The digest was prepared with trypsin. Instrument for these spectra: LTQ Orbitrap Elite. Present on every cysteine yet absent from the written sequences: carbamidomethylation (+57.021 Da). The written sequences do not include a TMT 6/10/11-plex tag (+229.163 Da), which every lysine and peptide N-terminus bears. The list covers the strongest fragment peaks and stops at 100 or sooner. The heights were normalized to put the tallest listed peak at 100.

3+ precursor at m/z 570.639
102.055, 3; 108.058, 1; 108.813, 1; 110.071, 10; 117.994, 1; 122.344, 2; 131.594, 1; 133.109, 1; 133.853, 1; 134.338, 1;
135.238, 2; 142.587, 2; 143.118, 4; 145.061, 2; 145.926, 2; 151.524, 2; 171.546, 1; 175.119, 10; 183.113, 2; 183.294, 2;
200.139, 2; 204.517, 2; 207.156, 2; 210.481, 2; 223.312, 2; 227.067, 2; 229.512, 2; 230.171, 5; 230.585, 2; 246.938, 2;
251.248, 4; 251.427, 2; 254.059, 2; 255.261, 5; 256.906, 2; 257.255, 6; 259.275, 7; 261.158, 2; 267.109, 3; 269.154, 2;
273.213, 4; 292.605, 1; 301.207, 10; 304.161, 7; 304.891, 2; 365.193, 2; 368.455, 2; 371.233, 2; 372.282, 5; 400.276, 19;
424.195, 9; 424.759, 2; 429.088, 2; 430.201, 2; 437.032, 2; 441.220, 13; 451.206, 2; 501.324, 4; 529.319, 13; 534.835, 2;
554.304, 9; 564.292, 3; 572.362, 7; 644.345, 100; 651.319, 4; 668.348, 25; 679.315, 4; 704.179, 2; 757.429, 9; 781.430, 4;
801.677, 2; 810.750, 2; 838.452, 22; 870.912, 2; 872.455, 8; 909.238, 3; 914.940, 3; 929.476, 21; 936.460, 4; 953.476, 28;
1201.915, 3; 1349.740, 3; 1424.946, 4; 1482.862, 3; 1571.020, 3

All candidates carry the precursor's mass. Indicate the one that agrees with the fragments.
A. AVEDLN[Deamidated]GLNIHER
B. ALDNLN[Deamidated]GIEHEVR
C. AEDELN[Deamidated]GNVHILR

Candidate A, AVEDLN[Deamidated]GLNIHER. Matching the b and y ions to the spectrum gives 15 for A, 3 for B and 2 for C.

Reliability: 99%
Peak identities: y1 = 175.119 | y2 = 304.161 | y3 = 441.220 | y4 = 554.304 | y5 = 668.348 | y6 = 781.430 | y7 = 838.452 | y8 = 953.476 | b1 = 301.207 | b2 = 400.276 | b3 = 529.319 | b4 = 644.345 | b5 = 757.429 | b6 = 872.455 | b7 = 929.476 | y3-NH3 = 424.195 | y5-NH3 = 651.319 | y8-NH3 = 936.460 | a1 = 273.213 | a2 = 372.282 | a3 = 501.324 | internal-HE = 267.109 | internal-NIH = 365.193 | immonium E = 102.055 | immonium H = 110.071 | whole tag = 230.171